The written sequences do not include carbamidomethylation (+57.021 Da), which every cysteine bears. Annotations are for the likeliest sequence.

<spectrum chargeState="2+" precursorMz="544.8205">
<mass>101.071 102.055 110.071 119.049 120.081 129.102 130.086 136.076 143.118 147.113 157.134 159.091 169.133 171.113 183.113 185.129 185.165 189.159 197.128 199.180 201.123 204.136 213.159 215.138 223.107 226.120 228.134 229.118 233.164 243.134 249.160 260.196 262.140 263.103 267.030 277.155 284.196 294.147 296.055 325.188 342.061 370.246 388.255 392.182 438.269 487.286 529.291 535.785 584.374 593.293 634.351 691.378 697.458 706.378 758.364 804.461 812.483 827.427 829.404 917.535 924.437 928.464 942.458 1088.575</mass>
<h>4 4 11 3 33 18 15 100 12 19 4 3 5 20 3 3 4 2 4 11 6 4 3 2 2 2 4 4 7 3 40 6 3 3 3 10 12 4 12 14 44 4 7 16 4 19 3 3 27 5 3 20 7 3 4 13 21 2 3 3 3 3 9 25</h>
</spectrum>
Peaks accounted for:
y1	147.11
y2	260.20
y3	388.26
y5	584.37
y6	697.46
y7	812.48
b2	277.16
b3	392.18
y1-H2O	129.10
y1-NH3	130.09
y3-H2O	370.25
a2	249.16
internal PVQ	325.19
internal LPVQ	438.27
imm(Q)	101.07
imm(Y)	136.08
Best match: YLDLPVQLK (99%)
Mods: none
Chemical formula: C52H85N11O14
Share of listed intensity explained: 46%
Backbone bonds with an ion: 6 of 8
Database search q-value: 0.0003
From protein: Actin-binding protein WASF1 isoform X1 (wasf1, A0AC58I6R0)
Observed mass: 1087.626 Da
Residues whose order the peaks leave open: Y1-L2, P5-V6

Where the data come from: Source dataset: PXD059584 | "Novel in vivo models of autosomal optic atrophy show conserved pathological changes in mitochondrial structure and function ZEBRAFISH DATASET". Taxon: Danio rerio. Experimental condition: material: larval heads. Peptides were produced with trypsin as the protease. Data acquired on Q Exactive. The software merged each recognised isotope cluster into one peak at charge 1.